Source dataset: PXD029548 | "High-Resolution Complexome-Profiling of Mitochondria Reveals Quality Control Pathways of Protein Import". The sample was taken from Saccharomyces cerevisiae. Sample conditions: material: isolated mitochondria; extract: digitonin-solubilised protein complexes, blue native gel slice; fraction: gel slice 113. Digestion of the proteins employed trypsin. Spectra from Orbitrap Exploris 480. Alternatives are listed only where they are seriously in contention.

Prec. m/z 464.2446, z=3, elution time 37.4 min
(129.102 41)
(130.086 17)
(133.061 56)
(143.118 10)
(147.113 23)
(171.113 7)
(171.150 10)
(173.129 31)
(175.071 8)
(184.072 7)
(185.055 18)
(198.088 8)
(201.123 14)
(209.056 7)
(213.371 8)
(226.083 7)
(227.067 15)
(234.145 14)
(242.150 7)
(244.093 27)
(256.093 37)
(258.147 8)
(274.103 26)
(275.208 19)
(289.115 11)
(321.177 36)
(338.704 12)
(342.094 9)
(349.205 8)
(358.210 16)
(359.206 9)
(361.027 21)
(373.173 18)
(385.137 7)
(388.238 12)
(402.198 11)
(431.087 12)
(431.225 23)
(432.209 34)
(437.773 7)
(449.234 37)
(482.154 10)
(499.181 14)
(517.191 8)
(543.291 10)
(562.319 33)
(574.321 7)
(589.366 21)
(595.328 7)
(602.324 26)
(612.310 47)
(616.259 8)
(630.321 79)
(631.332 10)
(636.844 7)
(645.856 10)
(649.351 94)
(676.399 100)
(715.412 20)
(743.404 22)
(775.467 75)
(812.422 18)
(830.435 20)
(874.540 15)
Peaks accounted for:
y6 676.399
y7 775.467
y1-H2O 129.102
internal-DSA-H2O 256.093
b2 244.093
internal-DSA 274.103
y1 147.113
y5 589.366
y2 275.208
internal-DSAV 373.173
y1-NH3 130.086
b2-NH3 227.067
y8 874.540
b5-H2O 499.181
y7++ 388.238
y6++ 338.704
internal-SSNI 402.198
internal-SSN 289.115
b3-NH3 342.094
b6 616.259
b5 517.191
internal-SAV 258.147
b2-H2O 226.083
y8++ 437.773
y11++ 574.321
Peptide candidates:
  DQDSAVVSSNIKK [confident]
Modified residues: none
Chemical formula: C57H99N17O23
Calculated monoisotopic mass: 1389.7100 Da
Error: +1.4 ppm
Species: Saccharomyces cerevisiae
Measured neutral mass: 1389.712 Da
Order not fixed by the main ion series: D1-Q2, D3-A5, S9-I11